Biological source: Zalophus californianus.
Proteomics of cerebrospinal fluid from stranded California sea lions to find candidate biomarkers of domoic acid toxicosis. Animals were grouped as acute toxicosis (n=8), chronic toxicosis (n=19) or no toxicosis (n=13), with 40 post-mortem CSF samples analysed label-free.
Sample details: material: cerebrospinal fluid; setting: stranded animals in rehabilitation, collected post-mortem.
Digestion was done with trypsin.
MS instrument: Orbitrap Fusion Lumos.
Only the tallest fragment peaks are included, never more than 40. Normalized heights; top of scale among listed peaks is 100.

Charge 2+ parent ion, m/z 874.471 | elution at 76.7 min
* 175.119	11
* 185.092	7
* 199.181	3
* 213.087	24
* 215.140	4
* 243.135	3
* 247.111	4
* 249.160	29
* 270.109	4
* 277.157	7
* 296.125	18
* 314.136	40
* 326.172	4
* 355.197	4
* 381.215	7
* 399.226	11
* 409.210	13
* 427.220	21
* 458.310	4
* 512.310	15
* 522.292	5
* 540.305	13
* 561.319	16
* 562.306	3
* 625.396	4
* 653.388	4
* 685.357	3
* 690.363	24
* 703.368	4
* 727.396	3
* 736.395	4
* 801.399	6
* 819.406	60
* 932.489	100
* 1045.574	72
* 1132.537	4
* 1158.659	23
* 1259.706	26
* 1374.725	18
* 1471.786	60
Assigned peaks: 175.119: y1+ | 458.310: y4+ | 561.319: y5+ | 690.363: y6+ | 819.406: y7+ | 932.489: y8+ | 1045.574: y9+ | 1158.659: y10+ | 1259.706: y11+ | 1374.725: y12+ | 1471.786: y13+ | 736.395: y13++ | 277.157: b2+ | 703.368: b6+ | 801.399: y7-H2O+ | 727.396: y13-H2O++ | 685.357: b6-H2O+ | 249.160: a2+ | 185.092: internal-PD-CO | 213.087: internal-PD | 215.140: internal-TL | 243.135: internal-LE | 296.125: internal-PDT-H2O | 314.136: internal-PDT | 326.172: internal-LPD | 427.220: internal-LPDT | 540.305: internal-PDTLL | 653.388: internal-PDTLLL
Call: YLPDTLLLEECGLLR
Confidence in the match: 99%
PTMs: none | Share of listed intensity explained: 89% | Organism: Zalophus californianus | Neutral mass: 1746.927 Da | Order not fixed by the main ion series: Y1-L2, G12-L14